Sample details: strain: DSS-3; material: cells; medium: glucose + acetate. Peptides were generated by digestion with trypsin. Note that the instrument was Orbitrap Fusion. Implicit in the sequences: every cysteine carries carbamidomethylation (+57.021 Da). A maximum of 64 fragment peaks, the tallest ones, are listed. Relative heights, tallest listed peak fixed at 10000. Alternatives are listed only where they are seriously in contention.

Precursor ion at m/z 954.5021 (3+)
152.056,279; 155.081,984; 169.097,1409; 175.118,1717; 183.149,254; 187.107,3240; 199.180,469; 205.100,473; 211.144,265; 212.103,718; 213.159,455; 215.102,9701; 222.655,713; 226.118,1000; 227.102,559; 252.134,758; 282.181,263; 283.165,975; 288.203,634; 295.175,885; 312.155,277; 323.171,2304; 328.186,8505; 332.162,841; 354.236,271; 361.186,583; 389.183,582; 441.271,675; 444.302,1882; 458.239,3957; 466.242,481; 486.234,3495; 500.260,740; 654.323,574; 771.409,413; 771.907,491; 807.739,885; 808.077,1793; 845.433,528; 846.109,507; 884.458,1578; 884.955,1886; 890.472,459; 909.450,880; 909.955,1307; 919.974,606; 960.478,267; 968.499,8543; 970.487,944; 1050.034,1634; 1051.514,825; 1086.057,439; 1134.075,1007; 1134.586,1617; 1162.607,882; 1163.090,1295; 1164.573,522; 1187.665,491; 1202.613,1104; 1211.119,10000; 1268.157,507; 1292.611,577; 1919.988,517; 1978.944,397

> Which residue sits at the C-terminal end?
Arginine (R)

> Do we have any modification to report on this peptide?
No modifications to list.

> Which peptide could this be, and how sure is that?
DVLLPGPAYPAPEAGPEALAEMIDRLR, 0.99

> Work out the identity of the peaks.
y1 at 175.118, y2 at 288.203, y3 at 444.302, y3^2+ at 222.655, y10 at 1187.665, y14^2+ at 771.409, y16^2+ at 884.458, y17^2+ at 919.974, y18^2+ at 968.499, y19^2+ at 1050.034, y21^2+ at 1134.075, y23^2+ at 1211.119, b2 at 215.102, b3 at 328.186, b4 at 441.271, y7-NH3^2+ at 458.239, y23-NH3^2+ at 1202.613, a2 at 187.107, int(PG) at 155.081, int(PA) at 169.097, int(LP-CO) at 183.149, int(LP) at 211.144, int(VL) at 213.159, int(GPA) at 226.118, int(PE) at 227.102, int(PGP) at 252.134, int(PGPA) at 323.171, int(PAY) at 332.162, int(GPAY) at 389.183, int(PGPAY) at 486.234, y14^2+ isotope at 771.907, y16^2+ isotope at 884.955, y21^2+ isotope at 1134.586

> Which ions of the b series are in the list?
b2, b3 and b4.